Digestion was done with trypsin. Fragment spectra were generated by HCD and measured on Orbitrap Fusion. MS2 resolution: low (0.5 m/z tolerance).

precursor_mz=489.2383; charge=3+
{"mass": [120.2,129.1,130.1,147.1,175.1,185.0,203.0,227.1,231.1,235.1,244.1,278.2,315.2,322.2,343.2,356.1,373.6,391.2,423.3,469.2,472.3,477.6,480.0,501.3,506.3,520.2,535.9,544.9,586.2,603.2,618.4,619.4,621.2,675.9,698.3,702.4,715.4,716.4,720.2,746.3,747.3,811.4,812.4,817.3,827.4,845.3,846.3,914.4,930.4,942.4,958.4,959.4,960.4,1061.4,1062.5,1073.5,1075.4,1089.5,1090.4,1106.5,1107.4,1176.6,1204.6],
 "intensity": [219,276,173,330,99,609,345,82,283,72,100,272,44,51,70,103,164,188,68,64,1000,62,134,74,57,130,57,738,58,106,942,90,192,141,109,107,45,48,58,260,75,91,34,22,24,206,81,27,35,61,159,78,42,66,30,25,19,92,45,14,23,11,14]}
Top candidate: DDFSRVPEELMK
Assignment confidence: confident, 99%
Calculated mass: 1464.6919 Da
Precursor mass error: +0.8 ppm
Share of listed intensity explained: 58%
Order not shown by the fragments: none
Peak annotations: 120.2 (imm F) | 129.1 (y1-H2O) | 147.1 (y1) | 203.0 (a2) | 231.1 (b2) | 278.2 (y2) | 373.6 (y6^2) | 391.2 (y3) | 423.3 (y7^2) | 501.3 (y8^2) | 520.2 (y4) | 535.9 (y9-H2O^2) | 544.9 (y9^2) | 603.2 (b5-H2O) | 618.4 (y10^2) | 621.2 (b5) | 675.9 (y11^2) | 702.4 (b6-H2O) | 720.2 (b6) | 746.3 (y6) | 747.3 (y6 isotope) | 817.3 (b7) | 827.4 (y7-H2O) | 845.3 (y7) | 846.3 (y7 isotope) | 1075.4 (b9)